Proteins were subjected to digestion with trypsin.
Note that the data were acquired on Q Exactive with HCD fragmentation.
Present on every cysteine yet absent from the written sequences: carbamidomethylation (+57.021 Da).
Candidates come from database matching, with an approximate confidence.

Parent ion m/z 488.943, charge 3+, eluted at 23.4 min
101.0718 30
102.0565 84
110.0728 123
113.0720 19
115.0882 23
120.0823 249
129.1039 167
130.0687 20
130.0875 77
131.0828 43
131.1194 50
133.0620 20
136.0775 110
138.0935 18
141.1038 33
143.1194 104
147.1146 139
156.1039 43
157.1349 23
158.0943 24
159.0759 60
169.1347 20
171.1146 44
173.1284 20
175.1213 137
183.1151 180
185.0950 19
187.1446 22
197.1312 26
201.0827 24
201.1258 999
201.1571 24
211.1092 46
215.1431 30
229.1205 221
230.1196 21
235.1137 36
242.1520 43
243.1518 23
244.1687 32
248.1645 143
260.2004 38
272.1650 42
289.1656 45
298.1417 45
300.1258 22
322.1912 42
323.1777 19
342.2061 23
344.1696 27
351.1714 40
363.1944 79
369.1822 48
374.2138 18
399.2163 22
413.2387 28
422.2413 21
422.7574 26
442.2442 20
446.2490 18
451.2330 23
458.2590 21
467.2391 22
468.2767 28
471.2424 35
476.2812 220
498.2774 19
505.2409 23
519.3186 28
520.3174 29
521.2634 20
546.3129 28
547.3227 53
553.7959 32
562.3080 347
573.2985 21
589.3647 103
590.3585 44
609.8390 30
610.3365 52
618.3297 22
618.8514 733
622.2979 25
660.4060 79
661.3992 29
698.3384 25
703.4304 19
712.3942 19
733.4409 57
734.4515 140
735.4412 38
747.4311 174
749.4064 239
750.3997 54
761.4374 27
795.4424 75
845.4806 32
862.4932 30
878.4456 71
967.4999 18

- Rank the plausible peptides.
  DILGDRPSLVHSR (high)

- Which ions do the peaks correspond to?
  110.0728 -> imm H, 143.1194 -> int(LG-28), 158.0943 -> y1-17, 171.1146 -> int(LG), 175.1213 -> y1, 185.0950 -> int(PS), 201.1258 -> a2, 211.1092 -> b2-18, 229.1205 -> b2, 342.2061 -> b3, 399.2163 -> y3, 442.2442 -> int(LGDR), 476.2812 -> y8^2, 498.2774 -> y4, 553.7959 -> y10-17^2, 562.3080 -> y10^2, 609.8390 -> y11-18^2, 610.3365 -> y11-17^2, 618.8514 -> y11^2, 749.4064 -> b7-18, 795.4424 -> y7